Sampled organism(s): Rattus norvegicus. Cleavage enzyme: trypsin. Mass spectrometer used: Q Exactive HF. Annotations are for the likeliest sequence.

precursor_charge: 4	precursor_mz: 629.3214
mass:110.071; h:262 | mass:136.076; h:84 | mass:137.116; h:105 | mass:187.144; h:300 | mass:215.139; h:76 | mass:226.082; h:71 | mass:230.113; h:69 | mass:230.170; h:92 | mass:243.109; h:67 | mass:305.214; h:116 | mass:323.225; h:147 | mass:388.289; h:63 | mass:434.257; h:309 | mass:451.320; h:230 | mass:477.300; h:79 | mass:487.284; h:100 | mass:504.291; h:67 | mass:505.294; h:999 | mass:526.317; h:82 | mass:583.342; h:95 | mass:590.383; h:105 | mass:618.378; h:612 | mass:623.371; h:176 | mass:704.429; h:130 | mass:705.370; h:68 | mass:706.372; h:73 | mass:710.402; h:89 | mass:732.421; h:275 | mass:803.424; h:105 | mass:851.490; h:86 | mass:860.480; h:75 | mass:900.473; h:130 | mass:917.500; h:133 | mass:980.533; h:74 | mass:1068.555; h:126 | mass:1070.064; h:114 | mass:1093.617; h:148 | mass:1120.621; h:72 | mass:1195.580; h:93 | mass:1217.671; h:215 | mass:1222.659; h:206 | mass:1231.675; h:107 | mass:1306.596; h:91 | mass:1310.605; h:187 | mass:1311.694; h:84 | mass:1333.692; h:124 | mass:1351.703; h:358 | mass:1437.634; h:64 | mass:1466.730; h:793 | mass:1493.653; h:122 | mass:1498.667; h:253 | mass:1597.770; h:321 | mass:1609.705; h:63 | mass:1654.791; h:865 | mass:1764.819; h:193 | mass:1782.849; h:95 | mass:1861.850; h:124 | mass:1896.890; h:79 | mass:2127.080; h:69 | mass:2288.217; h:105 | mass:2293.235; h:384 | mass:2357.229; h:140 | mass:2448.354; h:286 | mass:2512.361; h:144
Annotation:
mz,ion
243.109,int NQ
305.214,tag ion
434.257,b1
451.320,y1
477.300,a2
487.284,b2-H2O
505.294,b2
590.383,a3
618.378,b3
704.429,a4
732.421,b4
851.490,y4
860.480,b5
900.473,b6-NH3
917.500,b6
980.533,y5
1093.617,y6
1222.659,y7
1333.692,y8-H2O
1351.703,y8
1466.730,y9
1597.770,y10
1654.791,y11
1782.849,y12
1896.890,y13
Sequences that fit:
1) (tmtpro)-EAINQGMDEELERDEK(tmtpro) (99%)
PTMs: a TMTpro tag on the N-terminus and a TMTpro tag on K16 | Molecular formula: C92[13C]14H174N24[15N]4O39S | Monoisotopic mass: 2513.2565 Da | Bonds covered: 13 of 15 | Source protein: Pyruvate dehydrogenase E1 component subunit beta, mitochondrial (Pdhb, P49432) | Observed mass: 2513.256 Da